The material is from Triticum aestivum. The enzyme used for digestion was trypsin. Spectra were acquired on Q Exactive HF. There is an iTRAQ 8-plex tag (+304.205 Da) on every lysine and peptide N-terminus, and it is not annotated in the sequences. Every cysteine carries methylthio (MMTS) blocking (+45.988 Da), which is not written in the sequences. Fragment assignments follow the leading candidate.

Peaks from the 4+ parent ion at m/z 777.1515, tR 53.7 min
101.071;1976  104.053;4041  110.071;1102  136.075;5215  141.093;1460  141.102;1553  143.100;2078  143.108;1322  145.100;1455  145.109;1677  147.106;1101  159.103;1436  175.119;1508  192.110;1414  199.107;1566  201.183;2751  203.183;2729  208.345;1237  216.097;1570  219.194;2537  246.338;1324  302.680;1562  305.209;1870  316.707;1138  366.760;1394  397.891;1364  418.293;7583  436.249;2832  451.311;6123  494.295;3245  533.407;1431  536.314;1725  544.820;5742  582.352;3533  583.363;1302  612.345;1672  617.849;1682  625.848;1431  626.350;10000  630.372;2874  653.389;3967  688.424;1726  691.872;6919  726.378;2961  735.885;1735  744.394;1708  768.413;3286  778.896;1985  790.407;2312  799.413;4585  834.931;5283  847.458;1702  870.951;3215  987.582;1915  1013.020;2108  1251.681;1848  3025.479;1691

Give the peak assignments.
101.071 = imm. Q; 104.053 = imm. M; 136.075 = imm. Y; 216.097 = int SQ; 305.209 = cleaved tag; 451.311 = y1; 494.295 = b6++; 536.314 = b7-NH3++; 544.820 = b7++; 582.352 = y2; 617.849 = b8-NH3++; 626.350 = b8++; 653.389 = y3; 688.424 = b3; 691.872 = b9++; 726.378 = b10-H2O++; 768.413 = y4; 790.407 = b11-H2O++; 799.413 = b11++; 834.931 = b12++; 987.582 = b6; 1013.020 = b16++; 1251.681 = b8

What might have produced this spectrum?
* RVQLADTYMSQAALGDANQDAMK (near certain)

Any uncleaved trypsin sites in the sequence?
1: after R1.

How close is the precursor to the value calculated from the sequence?
The deviation from the calculated m/z of 777.1534 is -2.4 ppm.